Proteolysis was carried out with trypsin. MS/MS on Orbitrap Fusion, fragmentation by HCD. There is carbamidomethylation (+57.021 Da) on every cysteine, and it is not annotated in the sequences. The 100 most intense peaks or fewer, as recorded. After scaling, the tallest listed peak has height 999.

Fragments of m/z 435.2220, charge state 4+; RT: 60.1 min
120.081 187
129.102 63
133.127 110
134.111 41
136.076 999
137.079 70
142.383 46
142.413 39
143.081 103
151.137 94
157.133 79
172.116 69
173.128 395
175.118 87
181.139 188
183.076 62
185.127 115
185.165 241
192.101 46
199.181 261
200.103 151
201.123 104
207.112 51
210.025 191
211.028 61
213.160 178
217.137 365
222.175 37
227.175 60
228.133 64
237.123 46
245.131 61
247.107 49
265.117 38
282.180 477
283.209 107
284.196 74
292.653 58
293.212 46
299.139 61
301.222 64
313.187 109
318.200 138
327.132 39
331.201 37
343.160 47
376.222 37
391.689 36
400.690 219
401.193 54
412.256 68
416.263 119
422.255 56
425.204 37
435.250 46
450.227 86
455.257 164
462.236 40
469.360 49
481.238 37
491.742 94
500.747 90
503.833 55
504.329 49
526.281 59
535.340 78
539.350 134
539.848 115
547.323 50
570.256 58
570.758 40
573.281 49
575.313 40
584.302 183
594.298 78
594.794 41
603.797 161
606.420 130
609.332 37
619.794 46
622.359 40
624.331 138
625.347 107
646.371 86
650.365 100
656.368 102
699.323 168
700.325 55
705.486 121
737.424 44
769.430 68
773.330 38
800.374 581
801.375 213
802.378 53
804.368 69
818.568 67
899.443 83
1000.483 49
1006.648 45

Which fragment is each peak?
136.076: Imm-Y; 137.079: Imm-Y M+1; 181.139: y1; 185.165: a2; 213.160: b2; 228.133: y3(2+); 284.196: b3; 292.653: y4(2+); 313.187: internal LAQ; 318.200: y2; 391.689: y6-H2O(2+); 400.690: y6(2+); 401.193: y6(2+) M+1; 412.256: b4; 450.227: y7(2+); 455.257: y3; 491.742: y8-H2O(2+); 500.747: y8(2+); 547.323: a5; 573.281: y9-H2O(2+); 575.313: b5; 584.302: y4; 699.323: y5; 700.325: y5 M+1; 800.374: y6; 801.375: y6 M+1; 802.378: y6 M+2; 899.443: y7; 1000.483: y8

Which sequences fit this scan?
VLAQYYTVTDEHHR[Label:13C(6)] (confident)

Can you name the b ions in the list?
b2, b3, b4 and b5.

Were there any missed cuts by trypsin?
No missed cleavages.